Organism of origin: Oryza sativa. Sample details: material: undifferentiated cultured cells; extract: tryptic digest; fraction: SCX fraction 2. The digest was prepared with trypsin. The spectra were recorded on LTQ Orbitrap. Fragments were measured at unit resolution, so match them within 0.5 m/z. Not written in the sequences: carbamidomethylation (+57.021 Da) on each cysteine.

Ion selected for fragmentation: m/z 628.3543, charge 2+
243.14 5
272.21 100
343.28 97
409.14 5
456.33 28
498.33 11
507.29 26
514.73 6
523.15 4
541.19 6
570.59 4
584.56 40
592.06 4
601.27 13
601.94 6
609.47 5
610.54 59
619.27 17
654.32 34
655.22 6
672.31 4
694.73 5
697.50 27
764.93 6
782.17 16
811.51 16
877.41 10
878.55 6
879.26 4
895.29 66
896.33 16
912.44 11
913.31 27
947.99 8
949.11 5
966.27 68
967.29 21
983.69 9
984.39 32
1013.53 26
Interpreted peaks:
y2	272.21
y3	343.28
y4	456.33
y5	584.56
y6	697.50
y7	811.51
y8	912.44
y9	1013.53
y9++	507.29
b2	243.14
b6	672.31
b8	913.31
b9	984.39
y9-H2O++	498.33
b5-H2O	541.19
b6-H2O	654.32
precursor-H2O++	619.27
Candidate peptides:
1. ELTTNLQLAPR	0.99
Modifications: none; Chemical formula: C54H94N16O18; Monoisotopic mass: 1254.6932 Da; Intensity explained: 59%; Bond coverage: 8 of 10; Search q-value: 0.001; Observed mass: 1254.694 Da; Stretches of unproven order: E1-L2, P10-R11